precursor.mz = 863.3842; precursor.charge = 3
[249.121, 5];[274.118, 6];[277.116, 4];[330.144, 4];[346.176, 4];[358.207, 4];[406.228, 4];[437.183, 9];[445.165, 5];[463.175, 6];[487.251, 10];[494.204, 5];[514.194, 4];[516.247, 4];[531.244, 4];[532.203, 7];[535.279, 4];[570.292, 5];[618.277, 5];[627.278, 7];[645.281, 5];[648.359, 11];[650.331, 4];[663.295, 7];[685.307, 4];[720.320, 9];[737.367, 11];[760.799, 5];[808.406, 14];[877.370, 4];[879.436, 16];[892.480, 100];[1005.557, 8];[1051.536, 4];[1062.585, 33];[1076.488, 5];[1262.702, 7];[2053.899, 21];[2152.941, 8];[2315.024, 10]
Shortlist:
1. LC[+57.0215]YVALDFEQEMATAASSSSLEK and a potassium ion in place of a proton (+37.956 Da), position not fixed by the fragments (40%)
Marked peaks: 879.44: y9, 808.41: y8, 737.37: y7, 2315.02: y21, 437.18: b3, 274.12: b2, 1076.49: y20(2+), 494.20: int C[+57.0215]YVA, 650.33: y6, 877.37: y16(2+), 1051.54: y11

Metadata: The sample comes from Mus musculus. Recorded for this sample: material: sperm from caudal epididymis; time: 8 weeks old; multiplexed genotypes: Tmem232 knockout and wild type. The sample was digested using trypsin. Mass spectrometer: timsTOF Pro. Fragment m/z values are singly charged equivalents where a charge could be assigned, and as recorded otherwise.